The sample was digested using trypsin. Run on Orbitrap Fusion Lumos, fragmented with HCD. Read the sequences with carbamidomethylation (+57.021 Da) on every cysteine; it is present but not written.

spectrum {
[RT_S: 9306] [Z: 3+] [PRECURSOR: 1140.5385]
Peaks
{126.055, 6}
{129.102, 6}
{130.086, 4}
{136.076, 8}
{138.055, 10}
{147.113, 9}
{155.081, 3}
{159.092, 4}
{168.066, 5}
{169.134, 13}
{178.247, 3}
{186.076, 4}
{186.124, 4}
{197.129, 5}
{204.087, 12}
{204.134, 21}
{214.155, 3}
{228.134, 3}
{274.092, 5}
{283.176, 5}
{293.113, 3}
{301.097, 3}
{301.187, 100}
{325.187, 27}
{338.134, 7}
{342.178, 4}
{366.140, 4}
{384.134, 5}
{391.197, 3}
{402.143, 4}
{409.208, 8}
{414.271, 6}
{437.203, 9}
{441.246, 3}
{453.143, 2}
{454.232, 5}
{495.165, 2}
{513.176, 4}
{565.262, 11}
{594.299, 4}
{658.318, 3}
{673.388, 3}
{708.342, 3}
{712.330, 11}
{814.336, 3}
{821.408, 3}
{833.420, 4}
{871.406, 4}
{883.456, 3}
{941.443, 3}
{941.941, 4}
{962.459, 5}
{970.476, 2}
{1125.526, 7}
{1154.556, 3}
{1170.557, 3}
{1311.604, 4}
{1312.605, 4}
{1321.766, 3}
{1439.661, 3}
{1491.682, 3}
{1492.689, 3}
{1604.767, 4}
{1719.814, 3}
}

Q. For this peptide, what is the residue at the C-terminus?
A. Lysine, written K.

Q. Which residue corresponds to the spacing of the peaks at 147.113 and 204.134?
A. The peaks are 57.021 apart, matching glycine (G) with residue mass 57.021.

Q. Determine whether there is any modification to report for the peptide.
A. Yes, the peptide has cyclisation to pyroglutamate on the N-terminus.

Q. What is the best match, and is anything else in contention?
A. (pyro)-QEPVQFGEIGGHTQINYVQWYECGTTIPGK (prob. 99%)

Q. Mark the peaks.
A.
129.102 → y1-H2O
130.086 → y1-NH3
136.076 → Y immonium
147.113 → y1
155.081 → internal PG
159.092 → W immonium
169.134 → internal PV-CO
186.124 → y2-H2O
197.129 → internal PV
204.134 → y2
228.134 → internal VQ
283.176 → y3-H2O
293.113 → internal YE
301.187 → y3
325.187 → internal PVQ
338.134 → b3
391.197 → internal INY
409.208 → a4
414.271 → y4
437.203 → b4
453.143 → internal YEC
454.232 → internal EPVQ
565.262 → b5
658.318 → internal PVQFGE
673.388 → y7
712.330 → b6
833.420 → y8
941.443 → b17^2
941.941 → b17^2 13C
962.459 → y9
1125.526 → b11
1311.604 → y11
1312.605 → y11 13C
1439.661 → y12
1491.682 → b14
1492.689 → b14 13C
1604.767 → b15

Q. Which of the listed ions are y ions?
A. y1, y2, y3, y4, y7, y8, y9, y11 and y12.

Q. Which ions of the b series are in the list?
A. b3, b4, b5, b6, b11, b14, b15 and b17.

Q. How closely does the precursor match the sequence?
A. Against the calculated m/z of 1140.5382, the error is +0.2 ppm.

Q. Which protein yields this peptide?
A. Target of Nesh-SH3 (ABI3BP, Q7Z7G0), residues 1038 to 1067.